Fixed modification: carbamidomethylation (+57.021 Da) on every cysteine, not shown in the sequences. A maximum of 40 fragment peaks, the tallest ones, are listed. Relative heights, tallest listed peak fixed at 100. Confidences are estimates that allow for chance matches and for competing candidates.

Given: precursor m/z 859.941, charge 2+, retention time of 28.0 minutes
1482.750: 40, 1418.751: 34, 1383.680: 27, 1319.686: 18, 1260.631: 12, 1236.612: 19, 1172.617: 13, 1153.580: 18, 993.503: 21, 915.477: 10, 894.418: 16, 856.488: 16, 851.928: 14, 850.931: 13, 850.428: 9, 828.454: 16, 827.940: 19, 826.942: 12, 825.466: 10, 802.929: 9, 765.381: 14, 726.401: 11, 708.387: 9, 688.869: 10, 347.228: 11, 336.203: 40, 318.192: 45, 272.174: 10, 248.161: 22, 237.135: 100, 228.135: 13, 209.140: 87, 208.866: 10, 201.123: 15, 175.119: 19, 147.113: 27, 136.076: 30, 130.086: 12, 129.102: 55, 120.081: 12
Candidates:
#1 HVVFGSVVEGM(+15.99)DVVTK (secure, 99%)
Molecular formula: C76H123N19O24S; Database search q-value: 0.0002; Protein match: Peptidyl-prolyl cis-trans isomerase (pdam_00014263, A0A3M6UIN0); Measured neutral mass: 1717.867 Da; Residues whose order the peaks leave open: H1-V2, G5-V8, G10-V13
Assignments:
immonium F 120.081
y1-H2O+ 129.102
y1-NH3+ 130.086
y1+ 147.113
internal VT 201.123
a2+ 209.140
b2+ 237.135
y2+ 248.161
b3-H2O+ 318.192
b3+ 336.203
y3+ 347.228
b7-H2O+ 708.387
y7+ 765.381
b8+ 825.466
p-CH4SO++ 827.940
p-H2O++ 850.931
y8+ 894.418
y12-CH4SO+ 1172.617
y12+ 1236.612
y13-CH4SO+ 1319.686
y13+ 1383.680
y14-CH4SO+ 1418.751
y14+ 1482.750

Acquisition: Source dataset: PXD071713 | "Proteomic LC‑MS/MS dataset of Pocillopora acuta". The biological source of the sample is Pocillopora acuta. Sample conditions: material: whole larvae (pool of 10); time: stage 4 settler. Cleaved with trypsin. Instrument = Q Exactive HF; fragmentation = HCD.